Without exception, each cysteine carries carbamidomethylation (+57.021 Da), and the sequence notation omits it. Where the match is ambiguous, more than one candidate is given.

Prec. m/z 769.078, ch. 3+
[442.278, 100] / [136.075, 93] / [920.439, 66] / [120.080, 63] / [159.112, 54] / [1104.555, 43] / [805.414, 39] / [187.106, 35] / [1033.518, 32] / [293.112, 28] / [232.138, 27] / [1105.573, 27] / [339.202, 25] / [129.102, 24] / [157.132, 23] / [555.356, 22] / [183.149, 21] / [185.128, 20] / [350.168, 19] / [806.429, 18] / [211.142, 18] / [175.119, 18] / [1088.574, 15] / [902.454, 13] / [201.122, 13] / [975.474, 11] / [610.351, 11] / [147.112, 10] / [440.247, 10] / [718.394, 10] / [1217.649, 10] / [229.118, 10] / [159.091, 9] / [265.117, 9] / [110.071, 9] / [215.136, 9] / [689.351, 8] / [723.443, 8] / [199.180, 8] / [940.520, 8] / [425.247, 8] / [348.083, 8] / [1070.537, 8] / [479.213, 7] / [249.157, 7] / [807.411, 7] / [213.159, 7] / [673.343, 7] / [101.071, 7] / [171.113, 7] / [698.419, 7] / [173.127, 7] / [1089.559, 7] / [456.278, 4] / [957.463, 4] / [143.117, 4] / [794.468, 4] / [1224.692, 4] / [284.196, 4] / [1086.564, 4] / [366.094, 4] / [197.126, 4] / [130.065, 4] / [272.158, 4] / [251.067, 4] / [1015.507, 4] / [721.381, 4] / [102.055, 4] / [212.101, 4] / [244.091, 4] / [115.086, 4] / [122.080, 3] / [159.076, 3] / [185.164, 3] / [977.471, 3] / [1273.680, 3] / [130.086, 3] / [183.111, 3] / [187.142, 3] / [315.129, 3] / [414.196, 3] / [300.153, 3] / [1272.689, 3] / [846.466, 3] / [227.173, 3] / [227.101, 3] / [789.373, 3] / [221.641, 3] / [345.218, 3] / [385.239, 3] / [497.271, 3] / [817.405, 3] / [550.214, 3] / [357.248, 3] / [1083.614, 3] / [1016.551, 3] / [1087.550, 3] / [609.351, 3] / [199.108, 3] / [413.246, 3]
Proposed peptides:
1) SVYEPLQTGLIAIDSM[Dioxidation]IPIGR: probable
Modifications: dioxidation on M16
Theoretical neutral mass: 2304.2035 Da
Protein's organism: Arabidopsis thaliana
Ion assignments: immonium Q (101.071) | immonium E (102.055) | immonium Y (136.075) | GL-CO internal (143.117) | IA-CO internal (157.132) | TG internal (159.076) | a2 (159.112) | GL internal (171.113) | y1 (175.119) | PL-CO internal (183.149) | IA internal (185.128) | b2 (187.106) | EP-CO internal (199.108) | LI-CO internal (199.180) | ID-CO internal (201.122) | PL internal (211.142) | y4++ (221.641) | EP internal (227.101) | LI internal (227.173) | ID internal (229.118) | y2 (232.138) | SM[Dioxidation] internal (251.067) | YE-CO internal (265.117) | TGL internal (272.158) | GLI internal (284.196) | YE internal (293.112) | AID internal (300.153) | PLQ internal (339.202) | y3 (345.218) | DSM[Dioxidation]-H2O internal (348.083) | b3 (350.168) | DSM[Dioxidation] internal (366.094) | TGLI internal (385.239) | y4-NH3 (425.247) | PLQT internal (440.247) | y4 (442.278) | b4 (479.213) | PLQTG internal (497.271) | y5 (555.356) | PLQTGL internal (610.351) | b6 (689.351) | y6 (718.394) | y7 (805.414) | b7 (817.405) | y8-H2O (902.454) | y8 (920.439) | b9-H2O (957.463) | b9 (975.474) | y9-H2O (1015.507) | y9 (1033.518) | b10-H2O (1070.537) | y10-H2O (1086.564) | y10-NH3 (1087.550) | b10 (1088.574) | y10 (1104.555) | y11 (1217.649) | b12 (1272.689)

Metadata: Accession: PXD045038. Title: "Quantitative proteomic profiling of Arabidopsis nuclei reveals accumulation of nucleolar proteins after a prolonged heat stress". The specimen is from Arabidopsis thaliana. The sample: strain: Col-0; material: seedling nuclei; time: 15-day-old seedlings; medium: MS medium with 1% sucrose; extract: nuclear protein extract. Digestion of the proteins employed trypsin. Acquisition was done on Q Exactive Plus.